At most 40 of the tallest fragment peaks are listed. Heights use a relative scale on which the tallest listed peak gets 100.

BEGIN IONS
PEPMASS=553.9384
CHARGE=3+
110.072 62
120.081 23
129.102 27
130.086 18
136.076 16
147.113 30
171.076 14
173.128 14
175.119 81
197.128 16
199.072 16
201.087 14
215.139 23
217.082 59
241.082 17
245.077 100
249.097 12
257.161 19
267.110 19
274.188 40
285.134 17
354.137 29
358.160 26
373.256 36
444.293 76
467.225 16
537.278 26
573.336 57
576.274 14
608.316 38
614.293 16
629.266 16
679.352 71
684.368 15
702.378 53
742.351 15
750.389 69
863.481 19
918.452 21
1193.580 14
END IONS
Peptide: LSEHFQSEEEAVVR
Certainty: 0.99
Competing matches: nothing close
Explained intensity: 55%
Observed mass: 1658.793 Da
Fragment ions: 175.119 (y1); 274.188 (y2); 373.256 (y3); 444.293 (y4); 573.336 (y5); 702.378 (y6); 918.452 (y8); 1193.580 (y10); 467.225 (b4); 614.293 (b5); 742.351 (b6); 257.161 (y2-NH3); 684.368 (y6-H2O); 173.128 (a2); 199.072 (internal SE-H2O); 201.087 (internal EA); 217.082 (internal SE); 249.097 (internal EH-H2O); 267.110 (internal EH); 285.134 (internal HF); 110.072 (imm. H); 120.081 (imm. F)

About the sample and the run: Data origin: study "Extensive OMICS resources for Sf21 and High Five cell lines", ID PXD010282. The study's record names Spodoptera frugiperda and Trichoplusia ni. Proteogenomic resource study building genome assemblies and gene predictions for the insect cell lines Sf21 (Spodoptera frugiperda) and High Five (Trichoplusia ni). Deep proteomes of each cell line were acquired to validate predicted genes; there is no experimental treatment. Conditions of this sample: strain: Sf21; material: cells; extract: tryptic peptides, high pH reversed-phase prefractionated; method: MaxQuant Andromeda peak list, HCD FTMS. The protein sample was treated with trypsin for digestion. Processing: isotope clusters collapsed and converted to charge 1; other peaks left as measured.